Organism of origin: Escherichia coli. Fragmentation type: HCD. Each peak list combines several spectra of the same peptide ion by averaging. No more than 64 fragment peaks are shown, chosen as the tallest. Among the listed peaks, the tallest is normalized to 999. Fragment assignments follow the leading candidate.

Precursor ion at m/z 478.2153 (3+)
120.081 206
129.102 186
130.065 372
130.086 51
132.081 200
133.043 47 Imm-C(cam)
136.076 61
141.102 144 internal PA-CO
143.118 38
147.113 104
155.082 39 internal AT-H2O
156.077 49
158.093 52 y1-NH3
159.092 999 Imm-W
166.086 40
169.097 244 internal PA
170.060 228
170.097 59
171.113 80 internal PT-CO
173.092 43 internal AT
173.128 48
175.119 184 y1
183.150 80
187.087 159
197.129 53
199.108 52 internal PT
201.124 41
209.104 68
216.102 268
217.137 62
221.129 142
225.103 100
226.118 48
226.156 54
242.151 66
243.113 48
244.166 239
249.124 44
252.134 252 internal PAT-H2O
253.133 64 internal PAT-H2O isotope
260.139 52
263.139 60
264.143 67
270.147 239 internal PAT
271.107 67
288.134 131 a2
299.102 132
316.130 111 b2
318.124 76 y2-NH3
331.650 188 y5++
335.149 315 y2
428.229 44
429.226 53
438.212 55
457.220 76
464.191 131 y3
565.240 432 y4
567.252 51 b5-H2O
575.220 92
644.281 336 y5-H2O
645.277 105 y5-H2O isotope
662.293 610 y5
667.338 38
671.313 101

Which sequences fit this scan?
WEPATWPTEC[+57.0215]R [high, 99%]

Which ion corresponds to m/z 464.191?
The peak at m/z 464.191 is assigned to y3, which represents the last 3 residues (ECR), charge 1+.

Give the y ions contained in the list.
y1, y2, y3, y4 and y5.